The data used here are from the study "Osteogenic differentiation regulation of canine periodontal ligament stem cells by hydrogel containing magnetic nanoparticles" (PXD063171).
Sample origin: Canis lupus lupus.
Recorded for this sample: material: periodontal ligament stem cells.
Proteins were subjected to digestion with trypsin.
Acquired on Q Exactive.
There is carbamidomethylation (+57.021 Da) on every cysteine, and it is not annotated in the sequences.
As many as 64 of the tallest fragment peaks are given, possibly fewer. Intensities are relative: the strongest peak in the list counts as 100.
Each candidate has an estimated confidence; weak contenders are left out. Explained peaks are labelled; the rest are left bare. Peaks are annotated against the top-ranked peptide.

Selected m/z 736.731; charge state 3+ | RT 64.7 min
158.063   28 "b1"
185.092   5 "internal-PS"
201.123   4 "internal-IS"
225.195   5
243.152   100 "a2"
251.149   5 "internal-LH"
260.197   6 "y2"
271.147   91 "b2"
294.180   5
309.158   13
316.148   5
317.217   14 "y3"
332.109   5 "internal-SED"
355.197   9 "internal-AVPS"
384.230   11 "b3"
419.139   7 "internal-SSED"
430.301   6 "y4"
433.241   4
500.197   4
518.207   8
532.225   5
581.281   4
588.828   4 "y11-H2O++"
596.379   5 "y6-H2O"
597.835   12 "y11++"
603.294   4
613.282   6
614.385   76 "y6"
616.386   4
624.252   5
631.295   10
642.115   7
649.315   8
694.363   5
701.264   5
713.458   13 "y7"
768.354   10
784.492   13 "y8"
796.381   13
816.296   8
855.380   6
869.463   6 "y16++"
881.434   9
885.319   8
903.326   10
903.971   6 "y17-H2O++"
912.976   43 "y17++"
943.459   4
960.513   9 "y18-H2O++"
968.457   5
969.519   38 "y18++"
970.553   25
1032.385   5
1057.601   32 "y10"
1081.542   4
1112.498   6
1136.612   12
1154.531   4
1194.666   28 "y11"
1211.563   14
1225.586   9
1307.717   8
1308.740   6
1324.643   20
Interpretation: [+26.0157]-MLISSEDVLHSWAVPSLGLK
Confidence: 85%
Monoisotopic mass: 2207.1660 Da; Explained intensity: 67%; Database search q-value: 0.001